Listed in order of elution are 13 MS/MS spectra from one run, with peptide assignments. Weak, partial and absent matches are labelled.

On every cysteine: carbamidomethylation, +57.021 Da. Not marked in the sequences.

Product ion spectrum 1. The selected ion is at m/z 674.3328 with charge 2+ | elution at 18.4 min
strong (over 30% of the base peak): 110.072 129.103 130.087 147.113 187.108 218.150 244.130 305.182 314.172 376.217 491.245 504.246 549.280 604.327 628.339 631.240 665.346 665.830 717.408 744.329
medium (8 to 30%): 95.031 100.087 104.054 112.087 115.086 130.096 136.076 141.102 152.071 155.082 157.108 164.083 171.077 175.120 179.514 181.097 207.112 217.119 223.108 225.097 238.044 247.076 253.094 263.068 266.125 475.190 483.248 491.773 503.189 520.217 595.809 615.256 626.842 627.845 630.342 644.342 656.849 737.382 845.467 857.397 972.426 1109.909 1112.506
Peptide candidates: unassigned

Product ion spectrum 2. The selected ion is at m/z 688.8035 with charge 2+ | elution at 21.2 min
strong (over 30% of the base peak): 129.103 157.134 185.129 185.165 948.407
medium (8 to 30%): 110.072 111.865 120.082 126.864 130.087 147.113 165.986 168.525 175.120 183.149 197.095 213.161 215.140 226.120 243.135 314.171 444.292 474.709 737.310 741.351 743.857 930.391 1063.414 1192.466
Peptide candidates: {"ALEDPNSEW[Oxidation]GDK": 0.35}
Fragment assignments: 129.10 y1-H2O | 130.09 y1-NH3 | 147.11 y1 | 157.13 a2 | 185.13 b2 | 215.14 int. LE-CO | 243.14 int. LE | 314.17 b3 | 474.71 y8(2+) | 737.31 y6 | 930.39 y8-H2O | 948.41 y8

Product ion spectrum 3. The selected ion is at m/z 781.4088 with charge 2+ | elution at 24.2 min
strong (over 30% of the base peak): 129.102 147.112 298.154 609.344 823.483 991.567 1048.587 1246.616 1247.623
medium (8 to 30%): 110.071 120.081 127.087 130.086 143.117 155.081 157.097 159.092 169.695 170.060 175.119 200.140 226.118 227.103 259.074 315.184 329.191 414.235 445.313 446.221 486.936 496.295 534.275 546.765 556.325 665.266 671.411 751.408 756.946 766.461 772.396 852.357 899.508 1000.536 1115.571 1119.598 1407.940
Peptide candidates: {"WKMDTPMPEAVKK selected as M+1": 0.90}
Bond coverage: 7 of 12 | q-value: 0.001 | From protein: Aspartate-semialdehyde dehydrogenase (asd, B0MCE7) | Order not fixed by the main ion series: W1-K2, P6-M7, P8-E9, A10-K12
Fragment assignments: 129.10 y1-H2O | 130.09 y1-NH3 | 147.11 y1 | 159.09 imm W | 298.15 b2-NH3 | 315.18 b2 | 445.31 y4 | 446.22 b3 | 671.41 y6 | 772.40 parent-NH3(2+) | 899.51 y8 | 1000.54 y9 | 1115.57 y10 | 1246.62 y11 | 1247.62 y11+i

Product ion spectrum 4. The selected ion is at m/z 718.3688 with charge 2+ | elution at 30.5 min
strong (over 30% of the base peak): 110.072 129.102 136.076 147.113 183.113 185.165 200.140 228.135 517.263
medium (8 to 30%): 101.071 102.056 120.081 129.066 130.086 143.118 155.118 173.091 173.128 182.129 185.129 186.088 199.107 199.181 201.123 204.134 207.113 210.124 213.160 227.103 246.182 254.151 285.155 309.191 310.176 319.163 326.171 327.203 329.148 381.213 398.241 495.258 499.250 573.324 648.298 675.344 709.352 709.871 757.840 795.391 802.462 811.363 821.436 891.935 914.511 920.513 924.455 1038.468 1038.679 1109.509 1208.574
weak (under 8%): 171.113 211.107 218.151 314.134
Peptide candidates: {"QVVANIYMPTN[Deamidated]GK": 0.99}
Bond coverage: 10 of 12 | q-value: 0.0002 | From protein: Bacterial pre-peptidase domain protein (ANACAC_00641, B0MAR5) | Order not fixed by the main ion series: Q1-V2, P9-T10
Fragment assignments: 101.07 a1 | 129.10 y1-H2O | 130.09 y1-NH3 | 136.08 imm Y | 143.12 int. VA-CO | 147.11 y1 | 171.11 int. VA | 186.09 int. AN | 199.11 int. PT | 200.14 a2 | 204.13 y2 | 210.12 b2-H2O | 211.11 b2-NH3 | 228.14 b2 | 285.16 int. VAN | 309.19 b3-H2O | 310.18 b3-NH3 | 314.13 int. PTN[Deamidated] | 319.16 y3 | 327.20 b3 | 381.21 b4-NH3 | 398.24 b4 | 495.26 b5-NH3 | 499.25 y5-H2O | 517.26 y5 | 648.30 y6 | 811.36 y7 | 924.46 y8

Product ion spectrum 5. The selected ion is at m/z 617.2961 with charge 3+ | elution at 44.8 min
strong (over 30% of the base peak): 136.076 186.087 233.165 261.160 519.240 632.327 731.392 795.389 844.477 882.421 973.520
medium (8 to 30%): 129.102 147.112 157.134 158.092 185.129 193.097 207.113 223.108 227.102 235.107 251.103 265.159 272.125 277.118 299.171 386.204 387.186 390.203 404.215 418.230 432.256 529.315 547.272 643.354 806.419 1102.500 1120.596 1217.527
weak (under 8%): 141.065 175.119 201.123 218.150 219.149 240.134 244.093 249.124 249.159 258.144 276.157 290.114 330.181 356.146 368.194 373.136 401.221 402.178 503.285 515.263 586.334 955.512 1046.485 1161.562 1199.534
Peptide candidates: {"NAISFVDGYSYIDQEK selected as M+1": 0.99}
Bond coverage: 11 of 15 | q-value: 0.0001 | From protein: 4Fe-4S binding domain protein (ANACAC_03651, B0MJ46) | Order not fixed by the main ion series: N1-A2, F5-D7, G8-Y9
Fragment assignments: 129.10 y1-H2O | 136.08 imm Y | 147.11 y1 | 157.13 int. AI-CO | 158.09 a2 | 185.13 int. AI | 186.09 b2 | 201.12 int. IS | 207.11 int. SF-CO | 223.11 int. YS-CO | 235.11 int. SF | 244.09 int. DQ | 251.10 int. YS | 258.14 y2-H2O | 272.13 int. VDG | 276.16 y2 | 299.17 b3 | 368.19 b4-H2O | 373.14 int. DQE | 386.20 b4 | 387.19 y3-NH3 | 404.22 y3 | 515.26 b5-H2O | 519.24 y4 | 632.33 y5 | 795.39 y6 | 882.42 y7 | 1102.50 y9 | 1199.53 b11-H2O

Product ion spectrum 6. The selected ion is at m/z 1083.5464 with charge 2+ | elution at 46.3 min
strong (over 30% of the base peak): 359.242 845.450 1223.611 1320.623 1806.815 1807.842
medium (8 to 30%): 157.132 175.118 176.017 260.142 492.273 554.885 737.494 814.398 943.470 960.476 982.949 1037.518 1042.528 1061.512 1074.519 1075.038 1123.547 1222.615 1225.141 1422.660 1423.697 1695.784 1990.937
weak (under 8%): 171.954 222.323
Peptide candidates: {"AIRECIAEVYDQATADAIR selected as M+1": 0.90}
Bond coverage: 8 of 18 | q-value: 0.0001 | From protein: Triosephosphate isomerase (tpiA, B0MGD1) | Order not fixed by the main ion series: A1-E4, C5-I6, A7-E8, Q12-D16, A17-I18
Fragment assignments: 157.13 a2 | 175.12 y1 | 359.24 y3 | 845.45 y8 | 943.47 b8 | 960.48 y9 | 1042.53 b9 | 1074.52 parent-NH3(2+) | 1123.55 y10 | 1222.62 y11 | 1223.61 y11+i | 1320.62 b11 | 1422.66 y13 | 1695.78 y15 | 1806.82 b16 | 1807.84 y16-NH3 | 1990.94 b18

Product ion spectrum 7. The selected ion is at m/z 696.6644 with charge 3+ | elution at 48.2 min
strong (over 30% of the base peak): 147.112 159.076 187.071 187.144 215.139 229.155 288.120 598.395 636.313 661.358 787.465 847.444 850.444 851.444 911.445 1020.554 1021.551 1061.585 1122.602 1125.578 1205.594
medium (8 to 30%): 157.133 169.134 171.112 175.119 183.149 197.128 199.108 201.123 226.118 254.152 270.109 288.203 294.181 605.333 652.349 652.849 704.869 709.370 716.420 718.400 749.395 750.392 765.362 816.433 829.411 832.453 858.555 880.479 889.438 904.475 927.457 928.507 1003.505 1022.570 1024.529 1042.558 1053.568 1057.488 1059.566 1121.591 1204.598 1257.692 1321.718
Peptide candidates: {"TGEEFDSPVTIGFM[Oxidation]HYLK selected as M+1": 0.85}
Bond coverage: 8 of 17 | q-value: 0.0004 | From protein: DNA-directed RNA polymerase subunit beta (rpoB, B0MHE5) | Order not fixed by the main ion series: T1-G2, E4-D6, P8-V9, G12-L17
Fragment assignments: 147.11 y1 | 159.08 b2 | 270.11 b3-H2O | 288.12 b3 | 652.35 y11-H2O(2+) | 652.85 y11-H2O(2+)+i | 661.36 y11(2+) | 704.87 y12(2+) | 847.44 y7-CH4SO | 911.45 y7 | 1024.53 y8 | 1061.59 y9-CH4SO | 1125.58 y9

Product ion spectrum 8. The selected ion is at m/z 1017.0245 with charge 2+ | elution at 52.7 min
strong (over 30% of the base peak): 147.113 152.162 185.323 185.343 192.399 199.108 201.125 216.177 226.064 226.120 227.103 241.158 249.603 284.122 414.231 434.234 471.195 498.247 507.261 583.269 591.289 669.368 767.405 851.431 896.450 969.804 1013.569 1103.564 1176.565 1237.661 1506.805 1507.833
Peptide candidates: {"SMIGHGLGAAGAIEFITCVK selected as M+1": 0.90}
Bond coverage: 6 of 19 | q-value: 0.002 | From protein: 3-oxoacyl-[acyl-carrier-protein] synthase 2 (fabF, B0MI42) | Order not fixed by the main ion series: S1-H5, L7-I13, F15-I16, T17-V19
Fragment assignments: 147.11 y1 | 507.26 y4 | 583.27 b6 | 767.41 y6 | 896.45 y7 | 1506.81 y15

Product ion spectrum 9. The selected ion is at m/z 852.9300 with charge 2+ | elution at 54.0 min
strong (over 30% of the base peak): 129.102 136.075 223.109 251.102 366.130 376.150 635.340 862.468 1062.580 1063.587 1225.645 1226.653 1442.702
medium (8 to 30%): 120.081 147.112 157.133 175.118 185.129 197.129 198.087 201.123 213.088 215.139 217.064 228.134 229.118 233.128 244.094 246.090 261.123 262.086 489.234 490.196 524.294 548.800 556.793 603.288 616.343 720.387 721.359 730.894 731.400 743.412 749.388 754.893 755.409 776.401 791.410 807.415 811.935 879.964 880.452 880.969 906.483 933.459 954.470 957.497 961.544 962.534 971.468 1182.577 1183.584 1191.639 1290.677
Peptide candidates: {"SYDIYTVLNPDYLK selected as M+1": 0.99}
Bond coverage: 9 of 13 | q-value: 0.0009 | From protein: Acetyltransferase, GNAT family (ANACAC_03325, B0MI72) | Order not fixed by the main ion series: S1-Y2, P10-L13
Fragment assignments: 129.10 y1-H2O | 136.08 imm Y | 147.11 y1 | 223.11 a2 | 251.10 b2 | 366.13 b3 | 376.15 int. PDY | 489.23 int. PDYL | 490.20 int. NPDY | 635.34 y5 | 749.39 y6 | 862.47 y7 | 961.54 y8 | 1062.58 y9 | 1063.59 y9+i | 1225.65 y10 | 1226.65 y10+i

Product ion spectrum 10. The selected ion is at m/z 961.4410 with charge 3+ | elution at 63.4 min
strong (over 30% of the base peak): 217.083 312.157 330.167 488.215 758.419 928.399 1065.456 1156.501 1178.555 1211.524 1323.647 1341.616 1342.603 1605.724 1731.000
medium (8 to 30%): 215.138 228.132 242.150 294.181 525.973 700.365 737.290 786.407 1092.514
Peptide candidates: {"DTIIQM[Oxidation]DTQDVTYYLHNDEEFFK selected as M+1": 0.85}
Bond coverage: 9 of 22 | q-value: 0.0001 | From protein: Cof-like hydrolase (ANACAC_02596, B0MG86) | Order not fixed by the main ion series: D1-T2, I4-V11, T12-Y13, N17-E19, E20-F21, F22-K23
Fragment assignments: 215.14 int. TI | 217.08 b2 | 242.15 int. IQ | 294.18 y2 | 312.16 b3-H2O | 330.17 b3 | 928.40 y7 | 1065.46 y8 | 1156.50 b19(2+) | 1178.56 y9 | 1211.52 y19-NH3(2+) | 1341.62 y10 | 1605.72 y12

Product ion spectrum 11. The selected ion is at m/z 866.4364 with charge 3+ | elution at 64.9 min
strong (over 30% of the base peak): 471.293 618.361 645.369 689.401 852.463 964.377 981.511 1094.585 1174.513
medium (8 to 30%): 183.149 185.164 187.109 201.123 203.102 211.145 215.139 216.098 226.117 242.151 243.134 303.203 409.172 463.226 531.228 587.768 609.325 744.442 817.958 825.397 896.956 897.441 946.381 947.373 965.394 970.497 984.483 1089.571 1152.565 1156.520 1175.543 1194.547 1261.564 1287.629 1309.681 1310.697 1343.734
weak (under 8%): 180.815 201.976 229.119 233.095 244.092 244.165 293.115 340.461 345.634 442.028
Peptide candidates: {"VTFDQDEEPLISQIEYAFPAGVK selected as M+1": 0.99}
Bond coverage: 12 of 22 | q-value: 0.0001 | From protein: Uncharacterized protein (ANACAC_02883, B0MHC1) | Order not fixed by the main ion series: V1-T2, F3-D4, Q5-E8, P9-L10, S12-Q13, P19-A20, G21-K23
Fragment assignments: 183.15 int. PL-CO | 201.12 b2 | 211.15 int. PL | 215.14 int. IE-CO | 216.10 int. SQ | 226.12 int. PAG | 242.15 int. QI | 243.13 int. IE | 244.09 int. DQ | 293.12 int. EY | 303.20 y3 | 463.23 b4 | 471.29 y5 | 618.36 y6 | 689.40 y7 | 852.46 y8 | 946.38 b8-H2O | 947.37 b8-NH3 | 964.38 b8 | 981.51 y9 | 1094.59 y10 | 1156.52 b10-H2O | 1174.51 b10 | 1287.63 b11 | 1309.68 y12

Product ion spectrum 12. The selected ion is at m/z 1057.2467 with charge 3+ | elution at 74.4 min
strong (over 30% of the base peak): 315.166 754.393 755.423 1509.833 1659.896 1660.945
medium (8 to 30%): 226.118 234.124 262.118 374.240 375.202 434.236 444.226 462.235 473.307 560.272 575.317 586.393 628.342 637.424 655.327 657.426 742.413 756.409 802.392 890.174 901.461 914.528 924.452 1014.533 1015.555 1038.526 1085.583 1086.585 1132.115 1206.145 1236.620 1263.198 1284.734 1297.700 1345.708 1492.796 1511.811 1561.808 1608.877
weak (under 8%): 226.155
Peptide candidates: {"SINFLAIFPASHYVVPQEQIEQAIVNIK selected as M+1": 0.90}
Bond coverage: 13 of 27 | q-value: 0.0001 | From protein: UvrABC system protein B (uvrB, B0MH30) | Order not fixed by the main ion series: S1-N3, A6-F8, P9-V14, P16-Q17, E18-I20, E21-Q22, N26-I27
Fragment assignments: 226.12 int. PQ | 234.12 int. NF-CO | 262.12 int. NF | 315.17 b3 | 374.24 y3 | 375.20 int. INF | 444.23 b4-H2O | 462.24 b4 | 473.31 y4 | 575.32 b5 | 586.39 y5 | 628.34 b6-H2O | 657.43 y6 | 742.41 b7-NH3 | 755.42 y13(2+) | 914.53 y8 | 1132.12 y20(2+) | 1284.73 y11 | 1297.70 y23(2+) | 1345.71 y24-NH3(2+) | 1492.80 y13-NH3 | 1509.83 y13 | 1511.81 b27(2+) | 1608.88 y14 | 1659.90 b15

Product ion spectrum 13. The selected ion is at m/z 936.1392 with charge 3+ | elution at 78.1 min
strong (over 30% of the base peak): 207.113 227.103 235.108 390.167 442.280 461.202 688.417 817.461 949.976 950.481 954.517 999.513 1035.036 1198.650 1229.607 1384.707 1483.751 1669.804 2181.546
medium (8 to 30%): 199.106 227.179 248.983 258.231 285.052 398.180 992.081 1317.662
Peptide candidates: {"AYIPEYAVGTAGEVADMIHEFVPVAR selected as M+1": 0.99}
Bond coverage: 12 of 25 | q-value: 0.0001 | From protein: L-fucose isomerase C-terminal domain-containing protein (ANACAC_02791, B0MGS2) | Order not fixed by the main ion series: A1-Y2, P4-Y6, G9-E13, A15-D16, M17-I18, F21-V22, P23-R26
Fragment assignments: 207.11 a2 | 227.10 int. PE | 235.11 b2 | 390.17 int. PEY | 442.28 y4 | 461.20 int. PEYA | 688.42 y6 | 817.46 y7 | 949.98 y18(2+) | 950.48 y18(2+)+i | 954.52 y8 | 999.51 y19(2+) | 1035.04 y20(2+) | 1198.65 y10 | 1229.61 y23(2+) | 1384.71 y12 | 1483.75 y13

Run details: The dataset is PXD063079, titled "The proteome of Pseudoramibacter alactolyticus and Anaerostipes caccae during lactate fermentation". The study's record names Anaerostipes caccae and Pseudoramibacter alactolyticus. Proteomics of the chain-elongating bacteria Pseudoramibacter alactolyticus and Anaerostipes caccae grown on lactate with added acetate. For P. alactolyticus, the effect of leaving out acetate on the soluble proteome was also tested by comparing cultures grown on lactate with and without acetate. Recorded for this sample: material: cells; time: mid-exponential phase. Cleaved with trypsin. Spectra were acquired by HCD fragmentation; the instrument was Q Exactive.